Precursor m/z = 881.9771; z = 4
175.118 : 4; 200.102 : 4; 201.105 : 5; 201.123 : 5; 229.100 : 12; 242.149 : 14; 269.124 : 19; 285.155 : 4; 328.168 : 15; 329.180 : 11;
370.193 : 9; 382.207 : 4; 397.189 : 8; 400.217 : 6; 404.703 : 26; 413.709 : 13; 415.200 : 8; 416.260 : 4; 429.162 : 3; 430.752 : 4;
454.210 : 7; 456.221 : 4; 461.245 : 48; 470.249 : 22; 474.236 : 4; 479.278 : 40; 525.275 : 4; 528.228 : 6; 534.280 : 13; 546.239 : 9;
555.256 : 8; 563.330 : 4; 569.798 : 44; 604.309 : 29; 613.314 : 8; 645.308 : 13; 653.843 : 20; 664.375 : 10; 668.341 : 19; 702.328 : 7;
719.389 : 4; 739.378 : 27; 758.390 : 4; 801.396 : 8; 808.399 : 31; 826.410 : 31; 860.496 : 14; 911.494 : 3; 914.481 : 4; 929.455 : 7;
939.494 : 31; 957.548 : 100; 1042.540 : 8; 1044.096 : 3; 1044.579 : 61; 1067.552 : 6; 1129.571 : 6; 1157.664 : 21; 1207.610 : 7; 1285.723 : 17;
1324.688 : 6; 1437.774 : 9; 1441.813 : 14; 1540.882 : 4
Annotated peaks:
- 957.55: y8
- 1044.58: y9
- 479.28: y8 2+
- 1157.66: y10
- 1285.72: y11
- 328.17: int PMV
- 860.50: y7
- 1441.81: y13
- 645.31: int PMVSMV
- 329.18: int SLQ
- 664.38: y5
- 546.24: int PMVSM
- 415.20: int PMVS
- 400.22: int ASLQ
- 456.22: b4
- 563.33: y4
- 416.26: y3
- 175.12: y1
- 285.16: int GVQ
- 1540.88: y14
- 430.75: y7 2+
Top candidate: MQPVTIASLQASVLPMVSMVGVQLSPPVTFQLR
Match probability: 90%
Also possible: nothing close
Modified residues: none; Chemical formula: C158H266N40O44S3; Mass error: -5.0 ppm; Intensity explained: 40%; Cleavages seen: 12 of 32

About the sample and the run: The sample is from Homo sapiens. Peptides were produced with trypsin as the protease. The spectra were recorded with HCD fragmentation.